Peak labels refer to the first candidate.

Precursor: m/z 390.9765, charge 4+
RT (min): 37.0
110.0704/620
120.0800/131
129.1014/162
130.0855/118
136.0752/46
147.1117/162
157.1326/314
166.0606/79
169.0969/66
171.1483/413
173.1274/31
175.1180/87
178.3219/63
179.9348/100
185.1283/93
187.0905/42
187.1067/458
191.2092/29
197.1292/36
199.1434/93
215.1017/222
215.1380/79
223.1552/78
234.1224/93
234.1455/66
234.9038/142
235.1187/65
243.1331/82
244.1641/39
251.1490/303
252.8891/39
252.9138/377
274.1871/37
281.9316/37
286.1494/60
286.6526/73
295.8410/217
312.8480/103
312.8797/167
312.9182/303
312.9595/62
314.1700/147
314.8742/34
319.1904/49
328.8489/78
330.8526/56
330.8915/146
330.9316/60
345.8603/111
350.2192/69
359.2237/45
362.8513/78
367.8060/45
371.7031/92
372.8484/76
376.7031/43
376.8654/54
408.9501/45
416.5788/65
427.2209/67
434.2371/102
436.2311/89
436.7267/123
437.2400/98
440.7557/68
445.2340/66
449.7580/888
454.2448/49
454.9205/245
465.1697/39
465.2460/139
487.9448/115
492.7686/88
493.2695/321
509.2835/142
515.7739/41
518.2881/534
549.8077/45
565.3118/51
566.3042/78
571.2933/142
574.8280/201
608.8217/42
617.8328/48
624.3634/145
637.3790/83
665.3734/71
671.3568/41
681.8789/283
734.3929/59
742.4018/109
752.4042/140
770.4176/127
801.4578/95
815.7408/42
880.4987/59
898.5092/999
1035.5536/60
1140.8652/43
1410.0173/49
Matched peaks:
y1+ +K	147.1117
y2+ +S	234.1455
y7+	801.4578
y8+ +P	898.5092
y8++	449.7580
y9++ +H	518.2881
y9+++	345.8603
y10++ +L	574.8280
y11++ +V	624.3634
y11+++	416.5788
y12++ +D	681.8789
y12+++	454.9205
y13+++ +V	487.9448
b2+ +VV	199.1434
b3+ +D	314.1700
y1-H2O+	129.1014
y1-NH3+	130.0855
y8-H2O+	880.4987
y8-H2O++	440.7557
y9-H2O++	509.2835
a2+	171.1483
internal VS-H2O	169.0969
internal VS	187.1067
internal VD	215.1017
internal LH-CO	223.1552
internal HP	235.1187
internal LH	251.1490
internal VLH	350.2192
internal DVLH	465.2460
internal PTRPN	566.3042
internal PTRPNV	665.3734
imm(H)	110.0704
Candidate: VVDVLHPTRPNVSK (99%)
Calculated mass: 1559.8784 Da; Precursor mass error: -0.9 ppm; Matched intensity: 55%; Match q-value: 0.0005; Specificity: one end was not made by the enzyme; Stretches of unproven order: T8-V12

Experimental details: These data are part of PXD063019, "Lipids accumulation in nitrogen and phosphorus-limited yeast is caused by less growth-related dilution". Species in the dataset: Yarrowia lipolytica and Rhodotorula toruloides. Experimental condition: strain: IFO0880; material: cells; method: label-free data-dependent acquisition, Orbitrap Fusion Lumos. Proteolysis was carried out with trypsin. Fragmentation method: HCD.